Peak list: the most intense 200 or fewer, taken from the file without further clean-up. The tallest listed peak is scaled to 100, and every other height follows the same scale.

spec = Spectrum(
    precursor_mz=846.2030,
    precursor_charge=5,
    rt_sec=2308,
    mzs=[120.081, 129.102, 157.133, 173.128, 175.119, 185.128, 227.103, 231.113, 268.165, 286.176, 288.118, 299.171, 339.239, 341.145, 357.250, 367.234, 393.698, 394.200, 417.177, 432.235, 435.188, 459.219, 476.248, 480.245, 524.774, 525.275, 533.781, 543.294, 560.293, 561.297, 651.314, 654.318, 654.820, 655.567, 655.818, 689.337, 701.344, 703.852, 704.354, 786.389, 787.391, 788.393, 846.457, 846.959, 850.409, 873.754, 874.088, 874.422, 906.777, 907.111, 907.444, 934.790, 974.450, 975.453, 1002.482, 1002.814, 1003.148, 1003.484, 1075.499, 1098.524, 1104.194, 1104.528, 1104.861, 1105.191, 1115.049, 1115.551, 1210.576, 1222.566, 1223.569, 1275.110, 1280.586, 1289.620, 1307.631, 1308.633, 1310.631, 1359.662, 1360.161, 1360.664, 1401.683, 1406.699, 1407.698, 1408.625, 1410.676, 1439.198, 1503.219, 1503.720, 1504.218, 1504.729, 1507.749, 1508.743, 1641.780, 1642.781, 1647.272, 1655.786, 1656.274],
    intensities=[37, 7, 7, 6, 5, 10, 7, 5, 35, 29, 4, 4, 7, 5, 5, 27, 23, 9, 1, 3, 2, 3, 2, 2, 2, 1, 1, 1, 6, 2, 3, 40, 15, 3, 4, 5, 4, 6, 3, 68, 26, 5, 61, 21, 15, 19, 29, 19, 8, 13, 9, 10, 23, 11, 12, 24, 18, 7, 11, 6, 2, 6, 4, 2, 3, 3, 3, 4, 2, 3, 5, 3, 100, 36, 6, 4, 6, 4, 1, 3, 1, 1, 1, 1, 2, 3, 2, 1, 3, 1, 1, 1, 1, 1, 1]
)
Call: EKERPEISPPSDFEHTIHVGFDAVTGEFTGMPEQWAR (confidence 90%)
Mods: none; Molecular formula: C188H276N50O60S; Calculated mass: 4225.9804 Da; Precursor mass error: -0.4 ppm; Bonds covered: 16 of 36; Protein: Serine/threonine-protein kinase PAK 2 (PAK2, Q13177); Precursor neutral mass: 4225.979 Da
Marked peaks: y1 +R 175.12 | y3 +WA 432.24 | y4 +Q 560.29 | y5 +E 689.34 | y6 +P 786.39 | y6++ 393.70 | y7++ +M 459.22 | y8 +G 974.45 | y9 +T 1075.50 | y10 +F 1222.57 | y12 +GE 1408.63 | b4 543.29 | b9++ 533.78 | b14 1641.78 | b19++ 1115.05 | b23+++ 873.75 | b24++ +V 1359.66 | b24+++ 906.78 | b27++ +TGE 1503.22 | b27+++ 1002.48 | b30++ +FTG 1655.79 | b30+++ 1104.19 | b8-H2O++ 476.25 | b9-H2O++ 524.77 | b25-NH3++ 1401.68 | b30-NH3++ 1647.27 | internal TGE 288.12 | internal TGEF 435.19 | immonium F 120.08 | y6++ 13C 394.20 | b9-H2O++ 13C 525.28 | y4 13C 561.30 | y6 13C 787.39 | y6 13C2 788.39 | b23+++ 13C 874.09 | b23+++ 13C2 874.42 | b24+++ 13C 907.11 | b24+++ 13C2 907.44 | y8 13C 975.45 | b27+++ 13C 1002.81 | b27+++ 13C2 1003.15 | b27+++ 13C3 1003.48 | b30+++ 13C 1104.53 | b30+++ 13C2 1104.86 | b30+++ 13C3 1105.19 | b19++ 13C 1115.55 | y10 13C 1223.57 | b24++ 13C 1360.16 | b24++ 13C2 1360.66 | b27++ 13C 1503.72 | b27++ 13C2 1504.22 | b27++ 13C3 1504.73 | b14 13C 1642.78 | b30++ 13C 1656.27

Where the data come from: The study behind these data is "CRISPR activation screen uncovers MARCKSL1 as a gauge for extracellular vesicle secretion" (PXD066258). The sample was obtained from Homo sapiens. The enzyme used for digestion was trypsin. Fragmentation type: HCD.